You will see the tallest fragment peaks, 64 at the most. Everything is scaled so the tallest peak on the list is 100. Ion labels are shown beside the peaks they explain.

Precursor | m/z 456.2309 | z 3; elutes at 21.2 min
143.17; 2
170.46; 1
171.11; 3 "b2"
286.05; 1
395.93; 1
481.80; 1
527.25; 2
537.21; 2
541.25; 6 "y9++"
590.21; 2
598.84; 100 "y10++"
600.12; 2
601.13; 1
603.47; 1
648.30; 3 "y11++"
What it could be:
1. AVDYLRENGMAK (prob. 0.90)
Molecular formula: C58H95N17O19S | Precursor error: -0.2 ppm | Share of listed intensity explained: 88% | Bond coverage: 3 of 11 | Species: Trichococcus patagoniensis | Precursor neutral mass: 1365.671 Da | Order taken from the database: Y4-K12

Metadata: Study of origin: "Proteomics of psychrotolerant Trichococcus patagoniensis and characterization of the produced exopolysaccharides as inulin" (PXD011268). The sample analysed here came from Trichococcus patagoniensis. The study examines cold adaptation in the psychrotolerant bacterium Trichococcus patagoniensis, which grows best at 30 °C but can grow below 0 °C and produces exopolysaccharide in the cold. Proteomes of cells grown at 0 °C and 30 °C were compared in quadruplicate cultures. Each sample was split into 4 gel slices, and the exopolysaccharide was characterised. Recorded for this sample: strain: DSM 18806T; material: cells; treatment: growth at 30 °C; extract: French press lysate, in-gel tryptic digest; fraction: gel slice c. Digestion enzyme: trypsin. Instrument and fragmentation method: LTQ Orbitrap, CID. Expect fragment mass errors of up to 0.5 m/z.